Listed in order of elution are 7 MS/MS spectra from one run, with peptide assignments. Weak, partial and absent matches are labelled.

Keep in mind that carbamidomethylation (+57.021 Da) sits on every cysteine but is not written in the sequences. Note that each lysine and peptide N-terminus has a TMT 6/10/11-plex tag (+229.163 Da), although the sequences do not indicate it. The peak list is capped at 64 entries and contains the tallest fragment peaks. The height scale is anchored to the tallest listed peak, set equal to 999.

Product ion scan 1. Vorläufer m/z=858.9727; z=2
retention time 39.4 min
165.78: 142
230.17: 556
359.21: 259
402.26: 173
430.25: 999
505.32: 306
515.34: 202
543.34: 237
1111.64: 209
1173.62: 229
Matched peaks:
* 505.32 = y2
* 1173.62 = y8
* 359.21 = b1
* 430.25 = b2
* 543.34 = b3
* 402.26 = a2
* 515.34 = a3
* 230.17 = tag ion
Leading candidate: EAIPDEIVDEK via the M+1 peak (75%) or none of these (25%)

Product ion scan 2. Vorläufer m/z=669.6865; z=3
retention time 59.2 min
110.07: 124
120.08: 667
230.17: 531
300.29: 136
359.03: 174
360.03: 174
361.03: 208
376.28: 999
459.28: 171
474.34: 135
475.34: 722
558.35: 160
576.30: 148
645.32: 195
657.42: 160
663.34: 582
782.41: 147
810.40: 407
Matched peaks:
* 376.28 = y1
* 475.34 = y2
* 576.30 = b3
* 663.34 = b4
* 810.40 = b5
* 645.32 = b4-H2O
* 782.41 = a5
* 120.08 = Imm-F
* 230.17 = tag ion
Leading candidate: QMSSFVQDGSSFVK via the M+2 peak (90%)
Explained intensity: 75%

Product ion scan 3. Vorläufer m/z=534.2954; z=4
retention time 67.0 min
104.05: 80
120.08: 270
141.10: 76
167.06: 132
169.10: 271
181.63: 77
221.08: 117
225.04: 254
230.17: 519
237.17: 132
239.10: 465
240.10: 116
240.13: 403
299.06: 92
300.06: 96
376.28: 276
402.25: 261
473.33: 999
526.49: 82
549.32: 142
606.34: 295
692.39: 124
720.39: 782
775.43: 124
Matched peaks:
* 376.28 = y1
* 473.33 = y2
* 237.17 = y2²⁺
* 775.43 = y5
* 402.25 = b2
* 549.32 = b3
* 606.34 = b4
* 720.39 = b5
* 692.39 = a5
* 141.10 = int(PA-CO)
* 169.10 = int(PA)
* 240.13 = int(PAA)
* 104.05 = Imm-M
* 120.08 = Imm-F
* 230.17 = tag ion
Leading candidate: ATFGNLSSPAAIMGNPK (90%)
Explained intensity: 77%

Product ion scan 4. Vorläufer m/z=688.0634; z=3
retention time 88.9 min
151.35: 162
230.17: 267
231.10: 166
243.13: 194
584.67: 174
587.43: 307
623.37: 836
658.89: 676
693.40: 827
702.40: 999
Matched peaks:
* 587.43 = b1
* 623.37 = b7²⁺
* 658.89 = b8²⁺
* 702.40 = b9²⁺
* 243.13 = y2-H2O
* 693.40 = b9-H2O²⁺
* 231.10 = int(TE)
* 230.17 = tag ion
Leading candidate: KPPTFTDASIIATEL (90%)
Explained intensity: 93%

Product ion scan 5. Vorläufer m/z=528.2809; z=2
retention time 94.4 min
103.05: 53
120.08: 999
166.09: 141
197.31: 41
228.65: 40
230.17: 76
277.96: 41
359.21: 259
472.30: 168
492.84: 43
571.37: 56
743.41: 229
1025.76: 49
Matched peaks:
* 166.09 = y1
* 359.21 = b1
* 472.30 = b2
* 571.37 = b3
* 743.41 = b5
* 120.08 = Imm-F
* 230.17 = tag ion
Leading candidate: EIVGDFF (99%)
Explained intensity: 88%

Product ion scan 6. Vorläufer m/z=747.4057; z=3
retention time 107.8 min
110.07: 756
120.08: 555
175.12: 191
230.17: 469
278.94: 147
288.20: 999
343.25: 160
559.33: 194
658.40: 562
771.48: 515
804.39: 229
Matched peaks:
* 175.12 = y1
* 288.20 = y2
* 804.39 = y8
* 343.25 = b1
* 559.33 = b3
* 658.40 = b4
* 771.48 = b5
* 110.07 = Imm-H
* 230.17 = tag ion
Leading candidate: LTDVIVSEVLHGADGTDIR via the M+1 peak (90%)
Explained intensity: 85%

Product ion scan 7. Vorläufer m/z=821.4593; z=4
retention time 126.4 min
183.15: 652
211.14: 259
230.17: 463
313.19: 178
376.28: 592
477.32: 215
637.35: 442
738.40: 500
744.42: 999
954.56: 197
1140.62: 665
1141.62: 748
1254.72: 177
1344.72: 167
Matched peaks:
* 376.28 = y1
* 477.32 = y2
* 637.35 = y3
* 738.40 = y4
* 744.42 = b5
* 954.56 = b7
* 1140.62 = b9
* 183.15 = int(PI-CO)
* 211.14 = int(PI)
* 313.19 = int(QAL)
* 230.17 = tag ion
* 1141.62 = b9 13C
Leading candidate: LWTGGPIADILQQALLPIVDQATCTK via the M+2 peak (30%) or LWTGGPIADILQ(+0.98)QALLPIVDQATCTK via the M+1 peak (20%) or LWTGGPIADILQQ(+0.98)ALLPIVDQATCTK via the M+1 peak (20%) or LWTGGPIADILQQALLPIVDQ(+0.98)ATCTK via the M+1 peak (15%)
Either deamidation, or the instrument picked a heavier isotope.

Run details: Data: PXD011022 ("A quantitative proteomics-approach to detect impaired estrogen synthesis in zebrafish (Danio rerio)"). The sample was obtained from Danio rerio. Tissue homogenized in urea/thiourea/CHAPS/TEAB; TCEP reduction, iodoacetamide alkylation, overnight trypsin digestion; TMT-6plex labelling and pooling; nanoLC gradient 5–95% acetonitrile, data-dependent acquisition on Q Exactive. Experimental condition: material: liver; time: 21 days exposure. Digested with trypsin. Data were collected on Q Exactive.